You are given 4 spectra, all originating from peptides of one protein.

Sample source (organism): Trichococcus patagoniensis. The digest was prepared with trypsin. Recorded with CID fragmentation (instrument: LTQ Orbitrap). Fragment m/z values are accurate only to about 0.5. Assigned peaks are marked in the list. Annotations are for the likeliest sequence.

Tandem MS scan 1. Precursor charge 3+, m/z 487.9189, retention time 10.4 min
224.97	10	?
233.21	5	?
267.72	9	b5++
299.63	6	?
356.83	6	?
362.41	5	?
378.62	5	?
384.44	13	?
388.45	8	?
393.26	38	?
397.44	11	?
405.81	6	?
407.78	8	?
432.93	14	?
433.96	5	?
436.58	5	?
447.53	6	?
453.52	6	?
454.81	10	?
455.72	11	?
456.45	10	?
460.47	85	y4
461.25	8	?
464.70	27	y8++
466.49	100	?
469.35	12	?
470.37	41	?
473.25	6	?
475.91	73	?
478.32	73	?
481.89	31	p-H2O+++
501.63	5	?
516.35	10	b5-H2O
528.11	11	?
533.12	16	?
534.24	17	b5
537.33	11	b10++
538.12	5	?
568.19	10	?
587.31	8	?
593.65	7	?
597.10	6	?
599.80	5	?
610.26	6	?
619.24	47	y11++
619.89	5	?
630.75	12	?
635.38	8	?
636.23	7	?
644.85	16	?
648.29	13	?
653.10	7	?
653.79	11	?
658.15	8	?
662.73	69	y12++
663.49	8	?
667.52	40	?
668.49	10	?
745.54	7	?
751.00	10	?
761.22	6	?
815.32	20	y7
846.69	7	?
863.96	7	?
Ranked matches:
1. HSTAHLM(ox)AHALTR (99%)

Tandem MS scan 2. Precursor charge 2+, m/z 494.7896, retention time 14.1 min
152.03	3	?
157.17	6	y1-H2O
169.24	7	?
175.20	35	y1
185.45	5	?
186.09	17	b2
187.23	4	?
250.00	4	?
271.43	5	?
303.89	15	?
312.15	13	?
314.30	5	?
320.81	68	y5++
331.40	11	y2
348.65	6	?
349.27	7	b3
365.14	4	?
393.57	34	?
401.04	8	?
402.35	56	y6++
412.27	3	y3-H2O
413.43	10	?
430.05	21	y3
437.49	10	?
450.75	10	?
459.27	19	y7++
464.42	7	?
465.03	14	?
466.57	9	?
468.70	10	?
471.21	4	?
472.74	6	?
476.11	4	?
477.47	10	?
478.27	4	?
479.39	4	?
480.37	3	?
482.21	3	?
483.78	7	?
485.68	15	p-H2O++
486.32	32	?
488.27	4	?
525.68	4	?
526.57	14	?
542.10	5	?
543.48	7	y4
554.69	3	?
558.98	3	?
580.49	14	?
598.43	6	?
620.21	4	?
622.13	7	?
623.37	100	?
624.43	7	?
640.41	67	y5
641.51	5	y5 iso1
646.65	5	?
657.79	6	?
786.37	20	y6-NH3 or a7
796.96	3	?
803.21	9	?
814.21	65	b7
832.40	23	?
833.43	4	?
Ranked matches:
1. ANYPIVRR (99%)

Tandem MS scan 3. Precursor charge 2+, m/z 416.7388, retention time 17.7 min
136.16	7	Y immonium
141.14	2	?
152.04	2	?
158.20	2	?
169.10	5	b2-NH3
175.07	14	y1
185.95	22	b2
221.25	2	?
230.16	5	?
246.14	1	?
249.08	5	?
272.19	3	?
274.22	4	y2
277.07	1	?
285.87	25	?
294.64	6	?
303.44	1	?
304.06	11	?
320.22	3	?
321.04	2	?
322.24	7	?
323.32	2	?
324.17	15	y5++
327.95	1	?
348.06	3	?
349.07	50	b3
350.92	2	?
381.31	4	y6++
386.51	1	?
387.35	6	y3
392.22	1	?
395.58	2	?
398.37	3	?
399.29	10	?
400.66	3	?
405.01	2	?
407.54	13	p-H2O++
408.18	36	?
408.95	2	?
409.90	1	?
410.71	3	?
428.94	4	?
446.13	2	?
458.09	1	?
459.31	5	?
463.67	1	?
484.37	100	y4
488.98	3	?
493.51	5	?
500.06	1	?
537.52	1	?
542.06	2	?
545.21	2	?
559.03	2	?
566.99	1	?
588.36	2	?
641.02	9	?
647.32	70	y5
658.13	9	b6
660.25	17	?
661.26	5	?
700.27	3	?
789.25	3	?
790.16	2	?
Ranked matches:
1. ANYPIVR (99%)

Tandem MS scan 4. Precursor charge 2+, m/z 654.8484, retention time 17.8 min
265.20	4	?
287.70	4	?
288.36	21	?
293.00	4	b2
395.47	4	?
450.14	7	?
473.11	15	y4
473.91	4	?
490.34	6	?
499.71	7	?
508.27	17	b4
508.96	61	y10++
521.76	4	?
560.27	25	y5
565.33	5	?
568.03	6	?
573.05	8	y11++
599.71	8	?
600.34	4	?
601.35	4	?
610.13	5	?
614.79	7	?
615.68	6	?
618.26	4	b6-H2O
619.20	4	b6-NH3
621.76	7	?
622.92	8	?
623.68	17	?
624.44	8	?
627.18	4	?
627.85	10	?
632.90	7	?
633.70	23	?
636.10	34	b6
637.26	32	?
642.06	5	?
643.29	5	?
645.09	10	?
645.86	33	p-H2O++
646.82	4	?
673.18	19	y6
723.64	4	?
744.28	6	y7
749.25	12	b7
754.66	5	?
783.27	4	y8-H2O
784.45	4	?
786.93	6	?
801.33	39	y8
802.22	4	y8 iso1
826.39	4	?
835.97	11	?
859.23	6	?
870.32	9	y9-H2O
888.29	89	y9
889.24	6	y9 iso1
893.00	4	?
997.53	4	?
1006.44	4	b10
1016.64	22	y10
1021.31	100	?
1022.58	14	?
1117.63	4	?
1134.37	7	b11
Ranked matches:
1. YEKSGALSGLQR (99%)

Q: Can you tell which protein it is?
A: Threonine--tRNA ligase (thrS, A0A2T5IQX5).

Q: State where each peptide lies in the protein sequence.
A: HSTAHLMAHALTR (75-87), ANYPIVR (132-138), ANYPIVRR (132-139), YEKSGALSGLQR (366-377).

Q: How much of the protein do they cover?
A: That is 33 of 644 residues, so 5%.